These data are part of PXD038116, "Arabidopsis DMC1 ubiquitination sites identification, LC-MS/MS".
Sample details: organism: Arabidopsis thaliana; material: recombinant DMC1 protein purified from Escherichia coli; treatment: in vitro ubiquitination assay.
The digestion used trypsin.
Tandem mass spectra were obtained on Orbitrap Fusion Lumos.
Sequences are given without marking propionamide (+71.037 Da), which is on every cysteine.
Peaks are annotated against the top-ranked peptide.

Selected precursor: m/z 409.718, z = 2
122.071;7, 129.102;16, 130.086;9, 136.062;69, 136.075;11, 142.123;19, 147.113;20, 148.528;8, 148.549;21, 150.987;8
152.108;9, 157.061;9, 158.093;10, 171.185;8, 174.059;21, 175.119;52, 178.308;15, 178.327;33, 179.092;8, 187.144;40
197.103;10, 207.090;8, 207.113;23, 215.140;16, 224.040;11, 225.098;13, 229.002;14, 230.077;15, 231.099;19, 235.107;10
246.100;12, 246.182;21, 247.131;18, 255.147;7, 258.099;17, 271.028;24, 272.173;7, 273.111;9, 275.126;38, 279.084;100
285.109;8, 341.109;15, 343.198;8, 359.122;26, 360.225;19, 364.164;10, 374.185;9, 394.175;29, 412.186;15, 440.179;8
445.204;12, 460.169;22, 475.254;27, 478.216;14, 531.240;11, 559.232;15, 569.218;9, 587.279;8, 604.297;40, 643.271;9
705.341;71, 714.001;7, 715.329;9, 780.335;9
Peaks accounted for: {"129.102": "y1-18", "130.086": "y1-17", "147.113": "y1", "187.144": "a2", "215.140": "b2", "246.182": "y2", "341.109": "internal EDN-18", "343.198": "y3-17", "359.122": "internal EDN", "360.225": "y3", "460.169": "internal TEDN", "475.254": "y4", "604.297": "y5", "705.341": "y6"}
Best match: LTEDNVK - 0.99
Modified residues: none | Chemical formula: C34H59N9O14 | Calculated mass: 817.4181 Da | Measured neutral mass: 817.421 Da